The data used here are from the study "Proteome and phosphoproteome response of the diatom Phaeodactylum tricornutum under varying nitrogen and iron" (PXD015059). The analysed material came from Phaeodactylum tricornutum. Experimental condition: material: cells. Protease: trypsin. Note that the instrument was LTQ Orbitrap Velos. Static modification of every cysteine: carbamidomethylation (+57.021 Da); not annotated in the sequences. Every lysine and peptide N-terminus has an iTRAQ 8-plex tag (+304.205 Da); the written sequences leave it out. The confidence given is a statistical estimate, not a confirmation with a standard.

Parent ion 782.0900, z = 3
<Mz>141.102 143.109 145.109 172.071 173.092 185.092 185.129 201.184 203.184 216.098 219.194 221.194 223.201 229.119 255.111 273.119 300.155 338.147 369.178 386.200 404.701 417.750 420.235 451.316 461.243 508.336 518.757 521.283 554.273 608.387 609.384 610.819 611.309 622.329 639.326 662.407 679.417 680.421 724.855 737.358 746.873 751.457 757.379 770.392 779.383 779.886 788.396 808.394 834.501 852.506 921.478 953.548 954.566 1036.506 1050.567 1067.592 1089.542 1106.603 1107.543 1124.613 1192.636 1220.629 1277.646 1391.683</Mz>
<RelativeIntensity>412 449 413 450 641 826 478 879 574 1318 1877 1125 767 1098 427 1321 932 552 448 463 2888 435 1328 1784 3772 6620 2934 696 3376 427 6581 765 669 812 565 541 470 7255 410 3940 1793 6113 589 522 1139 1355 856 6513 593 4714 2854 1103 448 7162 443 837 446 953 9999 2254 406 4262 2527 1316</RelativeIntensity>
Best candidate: DTTDALDALGNTTAATGK 99%
Theoretical neutral mass: 2343.2379 Da
Bonds covered: 17 of 17
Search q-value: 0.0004
Protein: H(+)-exporting diphosphatase (vppIb, Q3LEI9)
Location: 16-33
Order not fixed by the main ion series: none
Peak assignments:
172.071	internal GN
173.092	internal TA
185.129	internal AL
216.098	internal NT
229.119	internal LD
273.119	internal GNT
300.155	internal DAL
386.200	internal LGNT
417.750	y6-H2O 2+
420.235	b1
451.316	y1
508.336	y2
521.283	b2
609.384	y3
622.329	b3
662.407	y4-H2O
680.421	y4
737.358	b4
751.457	y5
808.394	b5
834.501	y6-H2O
852.506	y6
921.478	b6
953.548	y7
1036.506	b7
1050.567	y8-NH3
1067.592	y8
1106.603	y9-H2O
1107.543	b8
1124.613	y9
1192.636	a9
1220.629	b9
1277.646	b10
1391.683	b11